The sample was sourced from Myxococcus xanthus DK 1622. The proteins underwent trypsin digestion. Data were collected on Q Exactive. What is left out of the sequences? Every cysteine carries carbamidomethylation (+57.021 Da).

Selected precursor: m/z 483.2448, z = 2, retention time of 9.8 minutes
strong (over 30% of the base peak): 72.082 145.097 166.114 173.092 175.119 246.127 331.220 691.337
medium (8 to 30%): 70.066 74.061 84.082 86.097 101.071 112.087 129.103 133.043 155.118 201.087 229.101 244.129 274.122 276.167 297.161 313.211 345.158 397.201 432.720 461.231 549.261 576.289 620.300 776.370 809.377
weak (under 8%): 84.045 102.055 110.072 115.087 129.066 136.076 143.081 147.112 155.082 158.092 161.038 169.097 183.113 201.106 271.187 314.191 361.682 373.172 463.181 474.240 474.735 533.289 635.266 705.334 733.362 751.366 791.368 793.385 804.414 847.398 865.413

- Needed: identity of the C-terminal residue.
  That is arginine (R).

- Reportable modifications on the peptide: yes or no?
  No reportable modification.

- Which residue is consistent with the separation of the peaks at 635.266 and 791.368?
  gap=156.102; residue=arginine (R); residue mass=156.101

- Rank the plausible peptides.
  TAAEFDRR (prob. 99%)

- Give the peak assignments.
  175.119 = y1 | 331.220 = y2 | 297.161 = y4^2+ | 361.682 = y5^2+ | 397.201 = y6^2+ | 432.720 = y7^2+ | 173.092 = b2 | 244.129 = b3 | 373.172 = b4 | 635.266 = b6 | 791.368 = b7 | 158.092 = y1-NH3 | 313.211 = y2-H2O | 314.191 = y2-NH3 | 576.289 = y4-NH3 | 705.334 = y5-NH3 | 776.370 = y6-NH3 | 847.398 = y7-NH3 | 155.082 = b2-H2O | 74.061 = a1 | 145.097 = a2 | 474.240 = prec-H2O^2+ | 463.181 = int(AEFD) | 84.045 = immonium E-H2O | 102.055 = immonium E | 112.087 = immonium R-NH3
Probably mixed in: CLAASGETR (2+), giving 274.122 = b2 | 276.167 = y2 | 345.158 = b3 | 549.261 = y5 | 620.300 = y6 | 691.337 = y7